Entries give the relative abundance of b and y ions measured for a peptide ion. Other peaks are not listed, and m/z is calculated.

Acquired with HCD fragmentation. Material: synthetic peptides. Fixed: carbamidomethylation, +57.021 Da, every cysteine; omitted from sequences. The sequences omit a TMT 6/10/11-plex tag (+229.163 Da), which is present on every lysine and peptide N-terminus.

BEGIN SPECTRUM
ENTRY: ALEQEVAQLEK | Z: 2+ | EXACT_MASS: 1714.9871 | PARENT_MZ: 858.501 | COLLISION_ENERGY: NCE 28
#|mass|RelativeIntensity|Ion
1|301.207|629|b1
2|376.276|999|y1
3|414.291|549|b2
4|505.318|529|y2
5|543.334|759|b3
6|618.402|410|y3
7|671.393|310|b4
8|746.461|370|y4
9|800.435|679|b5
10|817.498|749|y5
11|899.504|539|b6
12|916.567|370|y6
13|970.541|310|b7
14|1045.609|190|y7
15|1098.599|260|b8
16|1173.668|260|y8
17|1211.683|160|b9
18|1302.710|170|y9
19|1340.726|230|b10
20|1415.794|160|y10
END SPECTRUM

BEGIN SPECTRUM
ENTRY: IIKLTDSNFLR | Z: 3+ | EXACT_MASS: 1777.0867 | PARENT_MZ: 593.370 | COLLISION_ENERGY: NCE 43
#|mass|RelativeIntensity|Ion
1|175.119|959|y1
2|288.203|100|y2
3|343.254|589|b1
4|407.302|370|b3^2
5|435.271|70|y3
6|456.338|250|b2
7|463.844|200|b4^2
8|514.368|140|b5^2
9|549.314|50|y4
10|571.881|839|b6^2
11|615.397|290|b7^2
12|636.346|999|y5
13|661.885|130|y9^2
14|672.419|699|b8^2
15|718.427|220|y10^2
16|745.953|80|b9^2
17|751.373|100|y6
18|802.495|70|b10^2
19|852.421|150|y7
20|965.505|140|y8
21|1322.763|10|y9
END SPECTRUM

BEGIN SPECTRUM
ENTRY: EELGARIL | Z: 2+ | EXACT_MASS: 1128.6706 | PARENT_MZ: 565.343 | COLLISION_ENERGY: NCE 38
#|mass|RelativeIntensity|Ion
1|132.102|100|y1
2|245.186|120|y2
3|359.213|210|b1
4|443.253|999|b6^2
5|488.255|340|b2
6|499.795|130|b7^2
7|529.346|130|y5
8|601.339|220|b3
9|642.430|270|y6
10|658.361|370|b4
11|729.398|210|b5
12|771.472|250|y7
END SPECTRUM

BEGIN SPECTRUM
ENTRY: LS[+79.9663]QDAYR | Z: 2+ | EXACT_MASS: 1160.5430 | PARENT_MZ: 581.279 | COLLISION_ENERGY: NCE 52
#|mass|RelativeIntensity|Ion
1|175.119|999|y1
2|338.182|140|y2
3|343.254|280|b1
4|409.219|579|y3
5|524.246|50|y4
6|652.305|20|y5
END SPECTRUM

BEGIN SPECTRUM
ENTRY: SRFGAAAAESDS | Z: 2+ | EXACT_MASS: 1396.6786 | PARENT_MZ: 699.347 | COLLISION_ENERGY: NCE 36
#|mass|RelativeIntensity|Ion
1|106.050|30|y1
2|221.077|120|y2
3|308.109|50|y3
4|317.202|10|b1
5|410.237|80|b6^2
6|445.756|200|b7^2
7|473.303|30|b2
8|481.274|270|b8^2
9|508.189|10|y5
10|545.796|699|b9^2
11|589.312|200|b10^2
12|646.825|999|b11^2
13|748.430|20|b5
14|819.467|50|b6
15|890.505|90|b7
16|961.542|70|b8
17|1081.491|10|y11
18|1090.584|90|b9
19|1177.616|20|b10
END SPECTRUM